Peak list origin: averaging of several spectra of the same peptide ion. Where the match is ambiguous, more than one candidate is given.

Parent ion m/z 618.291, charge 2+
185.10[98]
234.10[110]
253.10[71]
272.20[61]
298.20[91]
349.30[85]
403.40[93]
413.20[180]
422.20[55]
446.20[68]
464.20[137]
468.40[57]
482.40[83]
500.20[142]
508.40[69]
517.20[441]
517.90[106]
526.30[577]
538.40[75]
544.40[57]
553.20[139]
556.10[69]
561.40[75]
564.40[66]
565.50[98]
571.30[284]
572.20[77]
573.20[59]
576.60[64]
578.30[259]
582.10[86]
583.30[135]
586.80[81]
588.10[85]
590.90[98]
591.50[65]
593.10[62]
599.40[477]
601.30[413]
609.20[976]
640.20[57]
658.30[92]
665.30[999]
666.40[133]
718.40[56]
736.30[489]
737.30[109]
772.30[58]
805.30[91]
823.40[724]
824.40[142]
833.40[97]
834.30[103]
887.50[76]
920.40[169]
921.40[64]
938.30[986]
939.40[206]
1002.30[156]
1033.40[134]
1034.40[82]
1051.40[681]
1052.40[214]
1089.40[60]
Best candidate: ALLDSASNDDSK
Probability correct: 0.99
Calculated monoisotopic mass: 1234.5677 Da
Protein match: N-terminal acetyltransferase B complex subunit arm1 (arm1, Q9Y809)
Protein positions: 232-243
Species: Schizosaccharomyces pombe
Fragment matches:
mz,ion
234.10,y2
464.20,y4
578.30,y5
665.30,y6
736.30,y7
823.40,y8
938.30,y9
1051.40,y10
526.30,y10++
185.10,b2
298.20,b3
413.20,b4
500.20,b5
571.30,b6
658.30,b7
772.30,b8
887.50,b9
1002.30,b10
1089.40,b11
446.20,y4-H2O
718.40,y7-H2O
805.30,y8-H2O
1033.40,y10-H2O
517.20,y10-H2O++
553.20,b6-H2O
640.20,b7-H2O
609.20,precursor-H2O++
572.20,b6 isotope
666.40,y6 isotope
737.30,y7 isotope
824.40,y8 isotope
939.40,y9 isotope
1052.40,y10 isotope

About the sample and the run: The specimen is from Schizosaccharomyces pombe. Fragmentation | CID. Low-resolution MS/MS; allow 0.5 m/z on fragment masses.